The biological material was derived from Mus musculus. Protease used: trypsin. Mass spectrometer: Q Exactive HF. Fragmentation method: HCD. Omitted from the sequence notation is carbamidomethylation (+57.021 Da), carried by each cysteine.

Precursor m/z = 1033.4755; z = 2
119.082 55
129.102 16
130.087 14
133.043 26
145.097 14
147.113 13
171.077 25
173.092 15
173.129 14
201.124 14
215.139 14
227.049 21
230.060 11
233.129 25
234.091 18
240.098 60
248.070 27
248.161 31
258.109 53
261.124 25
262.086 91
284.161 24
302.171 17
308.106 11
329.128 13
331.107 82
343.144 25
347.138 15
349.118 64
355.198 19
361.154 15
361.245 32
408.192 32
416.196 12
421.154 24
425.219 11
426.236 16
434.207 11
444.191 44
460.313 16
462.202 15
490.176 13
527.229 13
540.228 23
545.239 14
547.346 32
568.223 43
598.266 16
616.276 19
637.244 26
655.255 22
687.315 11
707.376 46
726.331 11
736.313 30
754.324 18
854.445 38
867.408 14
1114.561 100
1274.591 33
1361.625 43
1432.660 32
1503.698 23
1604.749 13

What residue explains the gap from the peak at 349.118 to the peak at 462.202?
The separation is 113.084, consistent with leucine or isoleucine (L/I) at residue mass 113.084.

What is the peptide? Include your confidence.
TCSLTAASCPYFCSVLTK (0.99)

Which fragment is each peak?
- 147.113: y1
- 248.161: y2
- 361.245: y3
- 460.313: y4
- 547.346: y5
- 707.376: y6
- 854.445: y7
- 1114.561: y9
- 1274.591: y10
- 1361.625: y11
- 1432.660: y12
- 1503.698: y13
- 1604.749: y14
- 262.086: b2
- 349.118: b3
- 462.202: b4
- 129.102: y1-H2O
- 130.087: y1-NH3
- 331.107: b3-H2O
- 444.191: b4-H2O
- 545.239: b5-H2O
- 616.276: b6-H2O
- 687.315: b7-H2O
- 234.091: a2
- 434.207: a4
- 145.097: internal TA-CO
- 173.092: internal TA
- 173.129: internal SL-CO
- 201.124: internal SL
- 215.139: internal LT
- 230.060: internal CS-H2O
- 233.129: internal PY-CO
- 248.070: internal CS
- 261.124: internal PY
- 284.161: internal SLT-H2O
- 302.171: internal SLT
- 308.106: internal FC
- 329.128: internal CSV-H2O
- 343.144: internal CSL-H2O
- 347.138: internal CSV
- 361.154: internal CSL
- 408.192: internal PYF
- 421.154: internal CPY
- 568.223: internal CPYF
- 655.255: internal PYFCS
- 754.324: internal PYFCSV
- 133.043: imm(C(cam))

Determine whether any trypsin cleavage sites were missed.
There are none.

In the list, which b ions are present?
b2, b3 and b4.